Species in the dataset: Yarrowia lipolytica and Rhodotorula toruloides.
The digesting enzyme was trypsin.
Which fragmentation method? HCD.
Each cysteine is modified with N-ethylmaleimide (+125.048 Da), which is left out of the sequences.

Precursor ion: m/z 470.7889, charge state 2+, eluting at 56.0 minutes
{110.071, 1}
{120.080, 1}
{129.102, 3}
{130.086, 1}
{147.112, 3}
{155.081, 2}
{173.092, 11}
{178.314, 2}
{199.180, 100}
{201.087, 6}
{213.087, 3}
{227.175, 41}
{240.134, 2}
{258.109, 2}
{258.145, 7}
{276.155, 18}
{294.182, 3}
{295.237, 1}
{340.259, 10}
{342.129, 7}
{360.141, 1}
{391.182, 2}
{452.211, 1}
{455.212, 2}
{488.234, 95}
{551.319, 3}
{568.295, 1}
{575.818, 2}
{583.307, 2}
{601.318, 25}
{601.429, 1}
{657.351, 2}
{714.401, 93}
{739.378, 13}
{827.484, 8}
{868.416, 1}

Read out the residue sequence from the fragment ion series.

Precursor record: m/z 470.7889 | charge 2+ | neutral mass 939.563 Da.

From a start of water plus a proton (19.018), the y ions read from the C-terminal end:
y1 147.112: +128.094 = K
y2 276.155: +129.043 = E
y3 391.182: +115.027 = D
y4 488.234: +97.052 = P
y5 601.318: +113.084 = L/I
y6 714.401: +113.083 = L/I
y7 827.484: +113.083 = L/I
From the last y ion to the intact peptide (MH+): 113.09 = L/I

For the b series, read from the N-terminus and start from a proton (1.007):
b2 227.175: +226.168 = a gap consistent with L/I + L/I
b3 340.259: +113.084 = L/I

It matches LIIIPDEK, which is 939.564 Da by calculation. The steps do not tell L from I, so the letters chosen there are not shown by the ladders.

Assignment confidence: very strong
Peak labels: 147.112 (y1 +K) | 276.155 (y2 +E) | 391.182 (y3 +D) | 488.234 (y4 +P) | 601.318 (y5 +I) | 714.401 (y6 +I) | 827.484 (y7 +I) | 227.175 (b2 +LI) | 340.259 (b3 +I) | 129.102 (y1-H2O) | 130.086 (y1-NH3) | 258.145 (y2-H2O) | 583.307 (y5-H2O) | 199.180 (a2) | 213.087 (int(PD)) | 342.129 (int(PDE)) | 455.212 (int(IPDE))